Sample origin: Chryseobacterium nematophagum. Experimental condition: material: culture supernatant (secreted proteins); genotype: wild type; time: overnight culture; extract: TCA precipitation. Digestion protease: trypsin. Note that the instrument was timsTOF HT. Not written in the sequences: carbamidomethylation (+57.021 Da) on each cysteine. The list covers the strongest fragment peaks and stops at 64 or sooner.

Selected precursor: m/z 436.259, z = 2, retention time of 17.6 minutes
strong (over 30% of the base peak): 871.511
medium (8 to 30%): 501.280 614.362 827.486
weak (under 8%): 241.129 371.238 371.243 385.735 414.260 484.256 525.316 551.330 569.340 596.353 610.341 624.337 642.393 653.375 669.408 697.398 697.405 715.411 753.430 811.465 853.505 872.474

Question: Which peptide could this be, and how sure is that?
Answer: TRIPTQR (99%)

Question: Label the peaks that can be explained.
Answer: [(241.129, "b2-NH3"), (371.238, "b3"), (385.735, "y6 2+"), (484.256, "y4-NH3"), (501.280, "y4"), (551.330, "b5-H2O"), (569.340, "b5"), (596.353, "y5-H2O"), (614.362, "y5"), (669.408, "a6"), (697.398, "b6"), (753.430, "y6-NH3"), (871.511, "parent")]

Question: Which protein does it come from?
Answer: TonB-dependent siderophore receptor (D1632_16715, A0A3M7L5T0), residues 433 to 439; it is shared, with other genes numbering 1.

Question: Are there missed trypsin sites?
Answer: 1, on the C-terminal side of R2.